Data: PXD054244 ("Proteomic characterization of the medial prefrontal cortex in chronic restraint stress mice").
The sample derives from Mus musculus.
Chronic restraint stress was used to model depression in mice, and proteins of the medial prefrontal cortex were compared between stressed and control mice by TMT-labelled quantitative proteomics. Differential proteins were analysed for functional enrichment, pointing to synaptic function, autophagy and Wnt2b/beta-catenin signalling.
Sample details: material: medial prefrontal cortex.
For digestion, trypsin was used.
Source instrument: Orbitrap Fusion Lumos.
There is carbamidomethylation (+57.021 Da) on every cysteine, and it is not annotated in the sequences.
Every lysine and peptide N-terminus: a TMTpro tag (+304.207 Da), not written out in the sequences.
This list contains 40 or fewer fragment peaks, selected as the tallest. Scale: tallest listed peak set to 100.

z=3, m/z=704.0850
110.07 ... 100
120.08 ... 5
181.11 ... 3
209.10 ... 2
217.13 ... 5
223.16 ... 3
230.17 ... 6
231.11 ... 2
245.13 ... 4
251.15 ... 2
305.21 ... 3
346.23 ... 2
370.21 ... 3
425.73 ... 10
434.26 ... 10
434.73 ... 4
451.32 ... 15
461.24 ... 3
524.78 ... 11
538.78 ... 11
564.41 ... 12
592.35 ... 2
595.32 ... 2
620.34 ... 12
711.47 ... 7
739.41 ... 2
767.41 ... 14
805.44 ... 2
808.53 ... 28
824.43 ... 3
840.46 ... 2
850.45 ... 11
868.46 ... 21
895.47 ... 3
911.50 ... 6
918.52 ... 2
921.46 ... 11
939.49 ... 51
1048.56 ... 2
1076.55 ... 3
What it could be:
* EWFTAHIIPFLK (0.99)
Elemental formula: C92[13C]14H158N18[15N]4O22; Theoretical neutral mass: 2109.2272 Da; Precursor mass error: +2.8 ppm; Explained intensity: 85%; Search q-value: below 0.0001; Species: Mus musculus
Fragment matches: Imm-H (110.07) | Imm-F (120.08) | int(AH-CO) (181.11) | int(AH) (209.10) | int(PF-CO) (217.13) | int(HI-CO) (223.16) | int(PF) (245.13) | int(HI) (251.15) | cleaved tag (305.21) | b1 (434.26) | y1 (451.32) | b6++ (538.78) | y2 (564.41) | a2 (592.35) | b7++ (595.32) | b2 (620.34) | y3 (711.47) | a3 (739.41) | b3 (767.41) | y4 (808.53) | a4 (840.46) | b4-H2O (850.45) | b4 (868.46) | a5 (911.50) | b5 (939.49) | a6 (1048.56) | b6 (1076.55)